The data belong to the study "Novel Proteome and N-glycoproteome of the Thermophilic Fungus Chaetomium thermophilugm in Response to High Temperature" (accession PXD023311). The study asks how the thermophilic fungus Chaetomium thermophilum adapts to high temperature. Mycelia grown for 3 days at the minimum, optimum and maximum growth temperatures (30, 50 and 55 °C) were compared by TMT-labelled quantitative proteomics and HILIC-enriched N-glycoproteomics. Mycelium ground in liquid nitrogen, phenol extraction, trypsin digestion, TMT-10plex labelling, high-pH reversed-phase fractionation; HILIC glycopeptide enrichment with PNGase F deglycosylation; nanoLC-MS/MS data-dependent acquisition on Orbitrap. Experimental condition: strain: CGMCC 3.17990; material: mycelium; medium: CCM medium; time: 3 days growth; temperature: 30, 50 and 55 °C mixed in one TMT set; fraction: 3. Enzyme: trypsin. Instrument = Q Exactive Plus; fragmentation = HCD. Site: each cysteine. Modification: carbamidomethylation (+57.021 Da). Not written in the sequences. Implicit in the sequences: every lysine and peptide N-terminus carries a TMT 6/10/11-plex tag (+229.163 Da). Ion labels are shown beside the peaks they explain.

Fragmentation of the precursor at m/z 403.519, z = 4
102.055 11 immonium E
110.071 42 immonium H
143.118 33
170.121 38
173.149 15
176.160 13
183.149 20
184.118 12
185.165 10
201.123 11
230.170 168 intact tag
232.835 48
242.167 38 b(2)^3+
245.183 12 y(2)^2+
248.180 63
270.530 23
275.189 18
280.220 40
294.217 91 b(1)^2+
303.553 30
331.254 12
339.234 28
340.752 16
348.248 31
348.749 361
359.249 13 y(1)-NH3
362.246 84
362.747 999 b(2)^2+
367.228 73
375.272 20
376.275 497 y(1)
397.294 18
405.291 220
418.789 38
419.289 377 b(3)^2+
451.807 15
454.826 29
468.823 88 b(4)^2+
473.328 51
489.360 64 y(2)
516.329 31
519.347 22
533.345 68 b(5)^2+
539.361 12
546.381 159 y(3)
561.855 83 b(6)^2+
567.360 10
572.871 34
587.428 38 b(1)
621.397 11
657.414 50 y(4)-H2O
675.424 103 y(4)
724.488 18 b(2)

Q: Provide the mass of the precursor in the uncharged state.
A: 1610.047 Da; that is (m/z − 1.00728) times 4.

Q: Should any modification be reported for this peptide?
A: No, none.

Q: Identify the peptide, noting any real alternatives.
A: KHIVEGLK (firm, 99%)

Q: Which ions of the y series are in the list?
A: y1, y2, y3 and y4.